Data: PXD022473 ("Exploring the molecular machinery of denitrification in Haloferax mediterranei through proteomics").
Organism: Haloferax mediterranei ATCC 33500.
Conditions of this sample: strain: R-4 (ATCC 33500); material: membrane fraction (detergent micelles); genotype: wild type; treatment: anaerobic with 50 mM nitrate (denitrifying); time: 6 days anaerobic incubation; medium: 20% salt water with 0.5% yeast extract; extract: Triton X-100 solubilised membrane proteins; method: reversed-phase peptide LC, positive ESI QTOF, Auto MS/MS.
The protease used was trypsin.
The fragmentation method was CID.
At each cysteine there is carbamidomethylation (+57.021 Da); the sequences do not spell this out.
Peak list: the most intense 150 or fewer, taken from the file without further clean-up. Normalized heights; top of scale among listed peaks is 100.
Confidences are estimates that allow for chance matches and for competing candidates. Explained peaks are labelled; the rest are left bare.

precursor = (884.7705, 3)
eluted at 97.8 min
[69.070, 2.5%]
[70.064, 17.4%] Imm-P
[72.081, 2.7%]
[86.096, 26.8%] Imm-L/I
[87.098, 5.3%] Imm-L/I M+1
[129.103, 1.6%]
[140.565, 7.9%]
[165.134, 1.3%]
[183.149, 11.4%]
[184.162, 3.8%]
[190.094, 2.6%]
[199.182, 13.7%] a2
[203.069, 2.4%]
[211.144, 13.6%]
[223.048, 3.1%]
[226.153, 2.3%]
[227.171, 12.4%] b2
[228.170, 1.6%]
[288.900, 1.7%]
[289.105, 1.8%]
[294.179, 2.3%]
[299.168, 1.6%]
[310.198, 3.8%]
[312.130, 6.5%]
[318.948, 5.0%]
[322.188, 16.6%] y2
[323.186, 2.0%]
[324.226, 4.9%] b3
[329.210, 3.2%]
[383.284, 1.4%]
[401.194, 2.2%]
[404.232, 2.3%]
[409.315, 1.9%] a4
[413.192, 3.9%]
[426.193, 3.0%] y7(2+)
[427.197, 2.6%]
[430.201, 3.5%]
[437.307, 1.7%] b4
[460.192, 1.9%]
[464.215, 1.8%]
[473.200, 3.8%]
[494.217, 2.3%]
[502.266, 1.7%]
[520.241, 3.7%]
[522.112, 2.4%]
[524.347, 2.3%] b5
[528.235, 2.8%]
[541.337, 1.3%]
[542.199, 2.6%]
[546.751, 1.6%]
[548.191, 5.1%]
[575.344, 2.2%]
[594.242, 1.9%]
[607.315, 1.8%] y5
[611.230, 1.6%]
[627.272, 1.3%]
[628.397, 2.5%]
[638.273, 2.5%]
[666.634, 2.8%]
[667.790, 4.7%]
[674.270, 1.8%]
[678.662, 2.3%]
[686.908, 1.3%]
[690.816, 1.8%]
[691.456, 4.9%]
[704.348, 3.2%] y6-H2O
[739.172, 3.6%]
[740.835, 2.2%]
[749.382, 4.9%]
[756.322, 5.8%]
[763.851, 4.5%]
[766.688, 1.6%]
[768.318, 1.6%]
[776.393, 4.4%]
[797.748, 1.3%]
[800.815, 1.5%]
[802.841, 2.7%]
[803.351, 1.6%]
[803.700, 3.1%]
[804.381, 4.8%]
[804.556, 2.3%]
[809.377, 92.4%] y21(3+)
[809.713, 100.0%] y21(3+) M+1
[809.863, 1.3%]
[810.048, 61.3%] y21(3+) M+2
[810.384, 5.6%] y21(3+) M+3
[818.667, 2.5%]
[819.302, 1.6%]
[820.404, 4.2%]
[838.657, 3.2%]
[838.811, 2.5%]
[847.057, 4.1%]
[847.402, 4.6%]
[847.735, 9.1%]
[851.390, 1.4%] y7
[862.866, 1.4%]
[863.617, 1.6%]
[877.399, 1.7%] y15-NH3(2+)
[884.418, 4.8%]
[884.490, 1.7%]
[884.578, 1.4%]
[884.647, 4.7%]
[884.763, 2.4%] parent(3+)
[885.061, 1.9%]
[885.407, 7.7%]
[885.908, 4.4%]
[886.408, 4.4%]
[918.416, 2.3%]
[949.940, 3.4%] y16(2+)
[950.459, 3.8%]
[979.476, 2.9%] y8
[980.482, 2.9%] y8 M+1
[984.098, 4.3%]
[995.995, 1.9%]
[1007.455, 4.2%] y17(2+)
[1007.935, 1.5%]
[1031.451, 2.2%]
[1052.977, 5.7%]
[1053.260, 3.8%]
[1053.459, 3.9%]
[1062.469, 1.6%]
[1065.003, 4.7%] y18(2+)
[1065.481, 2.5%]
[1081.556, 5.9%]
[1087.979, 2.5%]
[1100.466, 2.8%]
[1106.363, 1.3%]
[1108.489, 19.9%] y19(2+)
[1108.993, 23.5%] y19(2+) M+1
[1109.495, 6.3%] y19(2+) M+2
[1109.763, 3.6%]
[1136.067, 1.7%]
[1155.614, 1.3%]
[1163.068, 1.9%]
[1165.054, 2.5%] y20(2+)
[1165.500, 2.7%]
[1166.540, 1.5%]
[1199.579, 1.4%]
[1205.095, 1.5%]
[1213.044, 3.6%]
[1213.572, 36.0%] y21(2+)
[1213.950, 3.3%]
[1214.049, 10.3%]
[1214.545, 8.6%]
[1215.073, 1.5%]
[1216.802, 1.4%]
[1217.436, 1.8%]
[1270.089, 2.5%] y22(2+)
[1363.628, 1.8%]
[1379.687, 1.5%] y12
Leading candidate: ILPISDDQIDYAESIKEDLGDFR
Confidence in the match: strong, 90%
Competing matches: -
Mods: none | Elemental formula: C117H182N28O42 | Intensity explained: 57% | Protein match: Threonine--tRNA ligase (thrS, I3R5H0) | Observed mass: 2651.290 Da